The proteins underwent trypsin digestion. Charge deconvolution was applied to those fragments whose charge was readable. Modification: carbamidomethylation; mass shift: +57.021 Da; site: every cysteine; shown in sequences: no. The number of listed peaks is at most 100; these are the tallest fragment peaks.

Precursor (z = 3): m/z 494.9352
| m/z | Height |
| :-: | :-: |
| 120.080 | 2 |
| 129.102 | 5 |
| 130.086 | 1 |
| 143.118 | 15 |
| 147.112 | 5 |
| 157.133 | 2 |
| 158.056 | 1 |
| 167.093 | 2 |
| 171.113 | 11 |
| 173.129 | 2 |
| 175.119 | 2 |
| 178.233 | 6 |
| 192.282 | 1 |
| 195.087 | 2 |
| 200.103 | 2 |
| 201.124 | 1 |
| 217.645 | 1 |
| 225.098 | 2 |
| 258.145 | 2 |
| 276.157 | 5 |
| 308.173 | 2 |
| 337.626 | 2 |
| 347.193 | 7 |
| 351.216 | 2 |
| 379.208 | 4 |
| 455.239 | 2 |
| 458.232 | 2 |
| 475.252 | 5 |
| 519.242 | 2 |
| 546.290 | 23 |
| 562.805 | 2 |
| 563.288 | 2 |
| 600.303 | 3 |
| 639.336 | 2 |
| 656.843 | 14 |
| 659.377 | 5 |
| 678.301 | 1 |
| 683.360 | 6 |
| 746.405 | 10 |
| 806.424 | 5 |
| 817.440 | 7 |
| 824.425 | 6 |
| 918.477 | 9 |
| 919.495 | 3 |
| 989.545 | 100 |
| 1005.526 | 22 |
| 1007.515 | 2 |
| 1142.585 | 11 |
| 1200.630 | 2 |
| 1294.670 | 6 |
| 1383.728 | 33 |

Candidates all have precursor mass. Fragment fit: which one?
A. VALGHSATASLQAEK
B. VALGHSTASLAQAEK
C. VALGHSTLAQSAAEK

B: VALGHSTASLAQAEK. Tally of matched b and y ions: 12 for A, 16 for B and 11 for C.

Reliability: 0.99
Ions assigned:
y1-H2O 129.102
y1-NH3 130.086
a2 143.118
y1 147.112
int(GH-CO) 167.093
b2 171.113
int(SL-CO) 173.129
int(GH) 195.087
int(AQ) 200.103
int(SL) 201.124
int(HS) 225.098
y2-H2O 258.145
y2 276.157
int(LGH) 308.173
y3 347.193
int(ALGH) 379.208
y4-NH3 458.232
y4 475.252
y5 546.290
y11-NH3^2 563.288
y12^2 600.303
y13^2 656.843
y6 659.377
y14-H2O^2 683.360
y7 746.405
b9-H2O 806.424
y8 817.440
b9 824.425
y9 918.477
b10-H2O 919.495
y10 1005.526
y11 1142.585
y13-H2O 1294.670
y14 1383.728